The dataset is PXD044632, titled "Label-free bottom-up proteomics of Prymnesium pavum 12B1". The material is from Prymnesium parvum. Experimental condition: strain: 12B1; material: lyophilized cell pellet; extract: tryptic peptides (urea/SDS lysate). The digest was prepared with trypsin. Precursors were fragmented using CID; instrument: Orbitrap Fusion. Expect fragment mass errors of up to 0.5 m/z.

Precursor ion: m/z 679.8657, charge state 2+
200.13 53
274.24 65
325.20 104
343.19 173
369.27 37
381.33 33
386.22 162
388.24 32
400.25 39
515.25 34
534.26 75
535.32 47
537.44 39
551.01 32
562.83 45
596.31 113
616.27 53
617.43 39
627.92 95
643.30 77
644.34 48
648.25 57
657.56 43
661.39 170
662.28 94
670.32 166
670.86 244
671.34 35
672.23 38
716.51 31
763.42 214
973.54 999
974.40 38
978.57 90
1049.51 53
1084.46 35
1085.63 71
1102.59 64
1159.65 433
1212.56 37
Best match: AKGEPLPEGVAYK
Certainty: almost certain, 99%
Calculated mass: 1357.7242 Da; Mass error: -5.4 ppm; Bond coverage: 8 of 12; Source protein: Malate dehydrogenase (AB1Y20_018325, A0AB34JRL4); Taxon: Prymnesium parvum; Residues the ladder does not order: A1-K2, P5-L6, P7-E8, G9-V10
Peak annotations:
381.33 y3
537.44 y5
763.42 y7
973.54 y9
1102.59 y10
1159.65 y11
200.13 b2
386.22 b4
596.31 b6
978.57 b10
1049.51 b11
1212.56 b12
648.25 y6-18
1085.63 y10-17
369.27 b4-17
670.86 prec-18^2
974.40 y9 isotope